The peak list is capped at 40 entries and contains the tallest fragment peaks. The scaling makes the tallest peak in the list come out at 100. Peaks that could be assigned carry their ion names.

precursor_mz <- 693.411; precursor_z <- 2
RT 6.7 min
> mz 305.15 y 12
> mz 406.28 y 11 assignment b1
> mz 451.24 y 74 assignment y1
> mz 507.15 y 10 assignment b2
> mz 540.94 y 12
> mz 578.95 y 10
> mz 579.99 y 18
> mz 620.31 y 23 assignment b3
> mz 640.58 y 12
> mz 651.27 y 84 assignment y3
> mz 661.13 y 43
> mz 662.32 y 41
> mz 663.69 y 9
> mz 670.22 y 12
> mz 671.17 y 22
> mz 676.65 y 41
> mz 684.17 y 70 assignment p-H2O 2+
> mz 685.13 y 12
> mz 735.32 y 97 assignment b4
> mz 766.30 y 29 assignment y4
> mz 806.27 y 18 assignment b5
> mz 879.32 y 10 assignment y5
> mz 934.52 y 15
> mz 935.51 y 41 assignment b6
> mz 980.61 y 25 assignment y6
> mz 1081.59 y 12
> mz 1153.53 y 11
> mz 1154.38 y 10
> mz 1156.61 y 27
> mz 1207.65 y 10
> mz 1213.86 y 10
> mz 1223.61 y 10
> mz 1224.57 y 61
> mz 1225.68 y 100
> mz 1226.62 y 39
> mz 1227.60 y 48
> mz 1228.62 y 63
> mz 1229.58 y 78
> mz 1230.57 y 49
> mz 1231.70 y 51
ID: (itraq8)-TTLDAEK(itraq8) (high, 99%)
Chemical formula: C46[13C]14H104N14[15N]2O20
Theoretical neutral mass: 1384.8023 Da
Intensity explained: 37%
Bonds covered: 6 of 6
From protein: Fatty acid synthase subunit beta (FAS1, P07149)
Residues: 201-207
Protein's organism: Saccharomyces cerevisiae
Order not shown by the fragments: none

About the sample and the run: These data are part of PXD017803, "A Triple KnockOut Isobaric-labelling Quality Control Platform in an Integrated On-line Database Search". Source organism: Saccharomyces cerevisiae. Digested with trypsin. Acquired with CID fragmentation. Fragments were measured at unit resolution, so match them within 0.5 m/z.